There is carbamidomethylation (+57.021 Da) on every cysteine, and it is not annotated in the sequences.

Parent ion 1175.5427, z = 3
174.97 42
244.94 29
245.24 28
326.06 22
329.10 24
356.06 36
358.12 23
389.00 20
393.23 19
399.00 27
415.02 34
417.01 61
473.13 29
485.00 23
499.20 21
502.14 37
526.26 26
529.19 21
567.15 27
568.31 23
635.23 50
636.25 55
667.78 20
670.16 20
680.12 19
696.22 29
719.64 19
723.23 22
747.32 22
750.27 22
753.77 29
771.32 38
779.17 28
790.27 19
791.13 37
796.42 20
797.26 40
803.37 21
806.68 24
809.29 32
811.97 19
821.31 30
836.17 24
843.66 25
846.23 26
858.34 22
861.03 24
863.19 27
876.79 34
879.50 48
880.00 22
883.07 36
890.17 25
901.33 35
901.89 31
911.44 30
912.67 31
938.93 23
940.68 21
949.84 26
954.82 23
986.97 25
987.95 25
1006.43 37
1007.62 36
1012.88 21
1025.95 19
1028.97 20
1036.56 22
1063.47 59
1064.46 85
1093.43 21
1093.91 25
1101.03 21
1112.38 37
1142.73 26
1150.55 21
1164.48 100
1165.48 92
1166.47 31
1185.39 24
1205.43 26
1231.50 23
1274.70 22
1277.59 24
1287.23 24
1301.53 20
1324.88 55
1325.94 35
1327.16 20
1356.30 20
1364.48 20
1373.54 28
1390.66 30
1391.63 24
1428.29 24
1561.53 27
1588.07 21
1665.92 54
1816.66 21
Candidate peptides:
1. GDDELTGGMGDDYLIGDHGTDILTGGAGADSFILR	90%
Mods: none
Molecular formula: C149H230N40O57S
Calculated monoisotopic mass: 3523.6049 Da
Backbone bonds with an ion: 13 of 34
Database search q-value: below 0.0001
Source protein: peptidylprolyl isomerase (Tery_2705, Q111D0)
Organism: Trichodesmium erythraeum
Annotated peaks: {"1164.48": "y12", "1165.48": "y12 13C", "417.01": "b4", "1063.47": "y11", "1324.88": "y26^2", "635.23": "y5", "174.97": "y1", "1006.43": "y10", "502.14": "a5", "901.33": "y18^2", "821.31": "y7", "1390.66": "y14", "696.22": "y21^3 or y14^2", "399.00": "b4-H2O", "986.97": "y20^2", "1391.63": "y14 13C", "1277.59": "y13", "1231.50": "b24^2", "750.27": "y6", "803.37": "y7-H2O", "670.16": "b7-H2O", "389.00": "a4"}

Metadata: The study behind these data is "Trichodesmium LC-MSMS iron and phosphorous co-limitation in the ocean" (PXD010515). The sample was sourced from Trichodesmium erythraeum IMS101. The sample: strain: IMS101. Protease: trypsin. Instrument: Orbitrap Fusion. Expect fragment mass errors of up to 0.5 m/z.